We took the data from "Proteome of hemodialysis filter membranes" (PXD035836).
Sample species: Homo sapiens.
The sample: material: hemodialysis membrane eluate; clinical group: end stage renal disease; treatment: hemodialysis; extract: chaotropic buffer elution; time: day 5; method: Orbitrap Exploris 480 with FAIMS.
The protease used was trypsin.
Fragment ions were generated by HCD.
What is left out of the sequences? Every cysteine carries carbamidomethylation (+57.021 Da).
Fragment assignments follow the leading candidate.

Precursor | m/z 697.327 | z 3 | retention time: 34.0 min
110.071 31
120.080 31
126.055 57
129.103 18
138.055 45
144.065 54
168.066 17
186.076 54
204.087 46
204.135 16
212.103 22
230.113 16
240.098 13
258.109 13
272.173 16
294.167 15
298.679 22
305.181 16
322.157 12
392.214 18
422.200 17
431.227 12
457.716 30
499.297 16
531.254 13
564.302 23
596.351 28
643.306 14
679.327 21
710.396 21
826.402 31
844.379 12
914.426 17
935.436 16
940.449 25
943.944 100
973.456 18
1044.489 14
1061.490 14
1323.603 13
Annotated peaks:
y(2) 204.135
y(3) 305.181
y(4) 392.214
y(6) 564.302
y(7) 679.327
y(8) 826.402
y(9) 973.456
y(10) 1044.489
b(2) 294.167
b(3) 431.227
b(5) 643.306
b(5)^2 322.157
b(7)^2 422.200
b(8) 914.426
b(8)^2 457.716
b(9) 1061.490
b(9)^2 531.254
b(11) 1323.603
y(1)-18 129.103
oxonium HexNAc fragment 138.055
oxonium HexNAc fragment 144.065
oxonium HexNAc-2H2O 168.066
oxonium HexNAc-H2O 186.076
oxonium HexNAc 204.087
Y0^2 943.944
imm H 110.071
imm F 120.080
Proposed peptide: HRHPDEAAFFDTASTGK plus O-linked sugar of composition HexNAc1 (+203.079 Da), site not determined
Posterior probability: 90%
Observed mass: 2088.959 Da